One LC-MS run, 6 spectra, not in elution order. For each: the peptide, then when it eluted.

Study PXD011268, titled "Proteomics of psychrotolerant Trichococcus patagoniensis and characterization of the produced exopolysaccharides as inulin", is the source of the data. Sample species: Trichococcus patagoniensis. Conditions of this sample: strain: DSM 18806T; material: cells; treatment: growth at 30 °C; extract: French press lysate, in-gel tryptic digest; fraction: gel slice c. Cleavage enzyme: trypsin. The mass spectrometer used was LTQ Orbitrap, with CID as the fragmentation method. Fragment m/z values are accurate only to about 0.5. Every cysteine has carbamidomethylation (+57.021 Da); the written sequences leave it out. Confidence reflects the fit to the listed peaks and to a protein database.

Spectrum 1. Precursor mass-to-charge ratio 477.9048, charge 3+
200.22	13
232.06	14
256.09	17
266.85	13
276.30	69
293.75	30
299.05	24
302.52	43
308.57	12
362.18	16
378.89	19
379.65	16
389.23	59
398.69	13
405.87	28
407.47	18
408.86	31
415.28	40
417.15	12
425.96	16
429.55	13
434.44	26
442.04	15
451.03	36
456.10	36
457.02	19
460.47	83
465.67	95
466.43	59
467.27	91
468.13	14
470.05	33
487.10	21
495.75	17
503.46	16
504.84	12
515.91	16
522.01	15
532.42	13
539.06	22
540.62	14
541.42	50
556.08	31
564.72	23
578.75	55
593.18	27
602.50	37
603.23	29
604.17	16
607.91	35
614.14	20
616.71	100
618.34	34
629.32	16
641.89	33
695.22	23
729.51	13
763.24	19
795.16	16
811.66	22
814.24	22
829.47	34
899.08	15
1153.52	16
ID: AKAANM(+15.99)PNDNITR
Confidence: 0.99
Lower-ranked matches: none
Interpreted peaks:
200.22	13 (b2)
232.06	14 (?)
256.09	17 (?)
266.85	13 (?)
276.30	69 (y2)
293.75	30 (?)
299.05	24 (?)
302.52	43 (b6++)
308.57	12 (?)
362.18	16 (?)
378.89	19 (?)
379.65	16 (?)
389.23	59 (y3)
398.69	13 (b8-H2O++)
405.87	28 (?)
407.47	18 (?)
408.86	31 (?)
415.28	40 (y7++)
417.15	12 (?)
425.96	16 (?)
429.55	13 (?)
434.44	26 (?)
442.04	15 (?)
451.03	36 (?)
456.10	36 (?)
457.02	19 (?)
460.47	83 (?)
465.67	95 (b9++)
466.43	59 (?)
467.27	91 (?)
468.13	14 (?)
470.05	33 (?)
487.10	21 (?)
495.75	17 (?)
503.46	16 (y4)
504.84	12 (?)
515.91	16 (?)
522.01	15 (?)
532.42	13 (?)
539.06	22 (?)
540.62	14 (?)
541.42	50 (?)
556.08	31 (?)
564.72	23 (?)
578.75	55 (b11++)
593.18	27 (?)
602.50	37 (?)
603.23	29 (b6)
604.17	16 (?)
607.91	35 (?)
614.14	20 (?)
616.71	100 (y11++)
618.34	34 (y5)
629.32	16 (b12++)
641.89	33 (?)
695.22	23 (?)
729.51	13 (?)
763.24	19 (?)
795.16	16 (?)
811.66	22 (?)
814.24	22 (b8)
829.47	34 (y7)
899.08	15 (?)
1153.52	16 (?)
tR = 9.0 min

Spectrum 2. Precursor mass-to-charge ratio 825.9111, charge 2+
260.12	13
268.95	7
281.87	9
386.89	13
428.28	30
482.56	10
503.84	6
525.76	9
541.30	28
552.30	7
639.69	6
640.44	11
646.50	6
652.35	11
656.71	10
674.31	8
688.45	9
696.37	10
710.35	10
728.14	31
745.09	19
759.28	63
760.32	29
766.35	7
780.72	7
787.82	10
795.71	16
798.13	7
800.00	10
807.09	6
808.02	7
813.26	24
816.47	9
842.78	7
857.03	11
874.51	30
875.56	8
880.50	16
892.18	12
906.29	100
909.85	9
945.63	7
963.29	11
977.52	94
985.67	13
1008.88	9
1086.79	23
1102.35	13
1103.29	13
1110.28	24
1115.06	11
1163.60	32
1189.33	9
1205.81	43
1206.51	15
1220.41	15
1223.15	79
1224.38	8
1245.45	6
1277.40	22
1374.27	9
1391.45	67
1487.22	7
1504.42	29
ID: MQNGGWAFAM(+15.99)IPAIK
Confidence: 0.99
Lower-ranked matches: none
Interpreted peaks:
260.12	13 (y2 or b2)
268.95	7 (?)
281.87	9 (?)
386.89	13 (?)
428.28	30 (y4)
482.56	10 (?)
503.84	6 (?)
525.76	9 (?)
541.30	28 (y5)
552.30	7 (?)
639.69	6 (y12++)
640.44	11 (?)
646.50	6 (?)
652.35	11 (?)
656.71	10 (?)
674.31	8 (b6)
688.45	9 (y6)
696.37	10 (y13++)
710.35	10 (?)
728.14	31 (b7-NH3)
745.09	19 (b7)
759.28	63 (y7)
760.32	29 (y7 isotope)
766.35	7 (?)
780.72	7 (?)
787.82	10 (?)
795.71	16 (?)
798.13	7 (?)
800.00	10 (?)
807.09	6 (?)
808.02	7 (?)
813.26	24 (?)
816.47	9 (?)
842.78	7 (?)
857.03	11 (?)
874.51	30 (?)
875.56	8 (?)
880.50	16 (?)
892.18	12 (b8)
906.29	100 (y8)
909.85	9 (?)
945.63	7 (?)
963.29	11 (b9)
977.52	94 (y9)
985.67	13 (?)
1008.88	9 (?)
1086.79	23 (?)
1102.35	13 (?)
1103.29	13 (?)
1110.28	24 (b10)
1115.06	11 (?)
1163.60	32 (y10)
1189.33	9 (?)
1205.81	43 (?)
1206.51	15 (?)
1220.41	15 (y11)
1223.15	79 (b11)
1224.38	8 (?)
1245.45	6 (?)
1277.40	22 (y12)
1374.27	9 (?)
1391.45	67 (y13 or b13)
1487.22	7 (?)
1504.42	29 (b14)
tR = 43.0 min

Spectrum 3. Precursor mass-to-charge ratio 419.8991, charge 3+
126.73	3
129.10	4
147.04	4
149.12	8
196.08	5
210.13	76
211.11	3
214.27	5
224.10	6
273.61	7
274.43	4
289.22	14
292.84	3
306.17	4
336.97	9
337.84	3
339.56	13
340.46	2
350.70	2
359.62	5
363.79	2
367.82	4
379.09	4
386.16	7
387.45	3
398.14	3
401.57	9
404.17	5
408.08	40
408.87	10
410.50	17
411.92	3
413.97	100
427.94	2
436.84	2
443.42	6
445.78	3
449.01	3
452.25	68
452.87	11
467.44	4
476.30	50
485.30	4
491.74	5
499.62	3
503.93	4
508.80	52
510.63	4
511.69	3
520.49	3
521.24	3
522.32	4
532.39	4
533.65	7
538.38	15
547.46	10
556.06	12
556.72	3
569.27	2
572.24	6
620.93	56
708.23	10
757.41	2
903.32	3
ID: QLLANGEKDAAK
Confidence: 0.99
Lower-ranked matches: none
Interpreted peaks:
126.73	3 (?)
129.10	4 (y1-H2O)
147.04	4 (y1)
149.12	8 (?)
196.08	5 (?)
210.13	76 (?)
211.11	3 (?)
214.27	5 (?)
224.10	6 (b2-H2O)
273.61	7 (?)
274.43	4 (?)
289.22	14 (y3)
292.84	3 (?)
306.17	4 (?)
336.97	9 (?)
337.84	3 (?)
339.56	13 (y10+++)
340.46	2 (?)
350.70	2 (?)
359.62	5 (?)
363.79	2 (?)
367.82	4 (?)
379.09	4 (?)
386.16	7 (y4-H2O)
387.45	3 (?)
398.14	3 (?)
401.57	9 (?)
404.17	5 (y4)
408.08	40 (?)
408.87	10 (?)
410.50	17 (?)
411.92	3 (?)
413.97	100 (p-H2O+++)
427.94	2 (?)
436.84	2 (?)
443.42	6 (?)
445.78	3 (?)
449.01	3 (?)
452.25	68 (y9++)
452.87	11 (?)
467.44	4 (?)
476.30	50 (b9-H2O++)
485.30	4 (b9++)
491.74	5 (?)
499.62	3 (?)
503.93	4 (?)
508.80	52 (y10++)
510.63	4 (?)
511.69	3 (?)
520.49	3 (?)
521.24	3 (?)
522.32	4 (b5-H2O)
532.39	4 (y5)
533.65	7 (?)
538.38	15 (?)
547.46	10 (b11-H2O++)
556.06	12 (b11++ or y11-H2O++)
556.72	3 (?)
569.27	2 (?)
572.24	6 (?)
620.93	56 (?)
708.23	10 (b7-H2O)
757.41	2 (?)
903.32	3 (y9)
tR = 12.4 min

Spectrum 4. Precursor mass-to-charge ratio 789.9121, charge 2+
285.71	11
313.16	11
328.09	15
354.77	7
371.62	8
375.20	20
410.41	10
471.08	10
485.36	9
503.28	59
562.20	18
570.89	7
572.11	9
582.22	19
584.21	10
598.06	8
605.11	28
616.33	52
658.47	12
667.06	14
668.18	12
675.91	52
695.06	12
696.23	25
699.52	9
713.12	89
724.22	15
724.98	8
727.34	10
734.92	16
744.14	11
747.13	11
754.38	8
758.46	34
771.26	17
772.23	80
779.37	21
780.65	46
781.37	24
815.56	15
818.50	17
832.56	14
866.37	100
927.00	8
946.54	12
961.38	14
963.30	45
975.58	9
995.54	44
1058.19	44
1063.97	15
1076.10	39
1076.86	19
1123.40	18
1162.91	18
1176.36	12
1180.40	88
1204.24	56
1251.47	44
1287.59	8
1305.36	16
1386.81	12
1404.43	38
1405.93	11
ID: IDVAGQESYIQTVR
Confidence: 0.99
Lower-ranked matches: none
Interpreted peaks:
285.71	11 (?)
313.16	11 (?)
328.09	15 (b3)
354.77	7 (?)
371.62	8 (?)
375.20	20 (y3)
410.41	10 (?)
471.08	10 (?)
485.36	9 (?)
503.28	59 (y4)
562.20	18 (y9++)
570.89	7 (?)
572.11	9 (?)
582.22	19 (?)
584.21	10 (b6)
598.06	8 (?)
605.11	28 (?)
616.33	52 (y5)
658.47	12 (?)
667.06	14 (?)
668.18	12 (?)
675.91	52 (y12++)
695.06	12 (?)
696.23	25 (b7-NH3)
699.52	9 (?)
713.12	89 (b7)
724.22	15 (?)
724.98	8 (?)
727.34	10 (?)
734.92	16 (?)
744.14	11 (?)
747.13	11 (?)
754.38	8 (?)
758.46	34 (?)
771.26	17 (?)
772.23	80 (?)
779.37	21 (y6)
780.65	46 (p-H2O++)
781.37	24 (?)
815.56	15 (?)
818.50	17 (?)
832.56	14 (?)
866.37	100 (y7)
927.00	8 (?)
946.54	12 (?)
961.38	14 (?)
963.30	45 (b9)
975.58	9 (?)
995.54	44 (y8)
1058.19	44 (?)
1063.97	15 (?)
1076.10	39 (?)
1076.86	19 (?)
1123.40	18 (y9)
1162.91	18 (?)
1176.36	12 (?)
1180.40	88 (y10)
1204.24	56 (b11)
1251.47	44 (y11)
1287.59	8 (b12-H2O)
1305.36	16 (b12)
1386.81	12 (?)
1404.43	38 (b13)
1405.93	11 (?)
tR = 27.5 min

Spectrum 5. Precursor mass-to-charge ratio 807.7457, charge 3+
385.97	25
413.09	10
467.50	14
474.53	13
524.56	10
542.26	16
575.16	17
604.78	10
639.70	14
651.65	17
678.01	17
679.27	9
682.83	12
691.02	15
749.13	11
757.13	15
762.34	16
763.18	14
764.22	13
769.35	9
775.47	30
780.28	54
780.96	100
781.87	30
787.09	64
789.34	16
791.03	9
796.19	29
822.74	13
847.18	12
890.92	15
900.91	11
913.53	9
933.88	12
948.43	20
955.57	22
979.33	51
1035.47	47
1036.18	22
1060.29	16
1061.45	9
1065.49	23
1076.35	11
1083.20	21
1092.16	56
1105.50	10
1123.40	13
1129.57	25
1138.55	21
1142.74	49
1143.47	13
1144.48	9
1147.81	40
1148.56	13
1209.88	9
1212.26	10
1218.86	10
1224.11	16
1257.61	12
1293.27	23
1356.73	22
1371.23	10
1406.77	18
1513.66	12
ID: HTIIMLAEGVM(+15.99)SGNEFAEKLSK
Confidence: 0.99
Lower-ranked matches: none
Interpreted peaks:
385.97	25 (?)
413.09	10 (?)
467.50	14 (?)
474.53	13 (?)
524.56	10 (?)
542.26	16 (?)
575.16	17 (?)
604.78	10 (?)
639.70	14 (?)
651.65	17 (?)
678.01	17 (?)
679.27	9 (y12++ or b13++)
682.83	12 (?)
691.02	15 (?)
749.13	11 (?)
757.13	15 (y14++)
762.34	16 (b7-H2O or y21+++)
763.18	14 (?)
764.22	13 (?)
769.35	9 (?)
775.47	30 (?)
780.28	54 (b7)
780.96	100 (?)
781.87	30 (?)
787.09	64 (?)
789.34	16 (?)
791.03	9 (?)
796.19	29 (?)
822.74	13 (?)
847.18	12 (?)
890.92	15 (?)
900.91	11 (?)
913.53	9 (y17++)
933.88	12 (?)
948.43	20 (b9-H2O)
955.57	22 (?)
979.33	51 (y18++)
1035.47	47 (y19++)
1036.18	22 (?)
1060.29	16 (?)
1061.45	9 (?)
1065.49	23 (y9 or b10)
1076.35	11 (?)
1083.20	21 (?)
1092.16	56 (y20++)
1105.50	10 (y10-NH3)
1123.40	13 (?)
1129.57	25 (?)
1138.55	21 (?)
1142.74	49 (y21++)
1143.47	13 (?)
1144.48	9 (?)
1147.81	40 (?)
1148.56	13 (?)
1209.88	9 (?)
1212.26	10 (?)
1218.86	10 (?)
1224.11	16 (?)
1257.61	12 (?)
1293.27	23 (?)
1356.73	22 (y12 or b13)
1371.23	10 (?)
1406.77	18 (?)
1513.66	12 (?)
tR = 39.1 min

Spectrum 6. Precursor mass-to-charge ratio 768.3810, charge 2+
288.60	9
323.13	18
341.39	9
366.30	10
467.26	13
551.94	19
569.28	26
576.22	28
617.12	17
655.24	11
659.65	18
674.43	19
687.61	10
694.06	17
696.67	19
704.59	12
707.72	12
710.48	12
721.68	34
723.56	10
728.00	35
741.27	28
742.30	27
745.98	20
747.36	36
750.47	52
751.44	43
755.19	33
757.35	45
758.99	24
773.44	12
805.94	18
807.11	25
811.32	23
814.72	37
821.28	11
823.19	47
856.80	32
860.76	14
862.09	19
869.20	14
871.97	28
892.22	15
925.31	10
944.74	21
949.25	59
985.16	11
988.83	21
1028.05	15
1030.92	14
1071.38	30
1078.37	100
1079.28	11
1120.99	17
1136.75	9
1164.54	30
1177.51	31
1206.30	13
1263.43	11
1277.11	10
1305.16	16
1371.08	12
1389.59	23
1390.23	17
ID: EAGTVEGAFNLNWK
Confidence: 0.99
Lower-ranked matches: none
Interpreted peaks:
288.60	9 (?)
323.13	18 (?)
341.39	9 (?)
366.30	10 (?)
467.26	13 (?)
551.94	19 (?)
569.28	26 (b6-H2O)
576.22	28 (?)
617.12	17 (?)
655.24	11 (?)
659.65	18 (?)
674.43	19 (y5)
687.61	10 (?)
694.06	17 (?)
696.67	19 (?)
704.59	12 (?)
707.72	12 (?)
710.48	12 (?)
721.68	34 (?)
723.56	10 (?)
728.00	35 (?)
741.27	28 (?)
742.30	27 (?)
745.98	20 (?)
747.36	36 (?)
750.47	52 (?)
751.44	43 (?)
755.19	33 (?)
757.35	45 (?)
758.99	24 (?)
773.44	12 (?)
805.94	18 (?)
807.11	25 (?)
811.32	23 (?)
814.72	37 (?)
821.28	11 (y6)
823.19	47 (?)
856.80	32 (?)
860.76	14 (?)
862.09	19 (?)
869.20	14 (?)
871.97	28 (?)
892.22	15 (y7)
925.31	10 (?)
944.74	21 (?)
949.25	59 (y8)
985.16	11 (?)
988.83	21 (?)
1028.05	15 (?)
1030.92	14 (?)
1071.38	30 (b11-H2O)
1078.37	100 (y9)
1079.28	11 (y9 isotope)
1120.99	17 (?)
1136.75	9 (?)
1164.54	30 (?)
1177.51	31 (y10)
1206.30	13 (?)
1263.43	11 (?)
1277.11	10 (?)
1305.16	16 (?)
1371.08	12 (?)
1389.59	23 (b13)
1390.23	17 (?)
tR = 38.9 min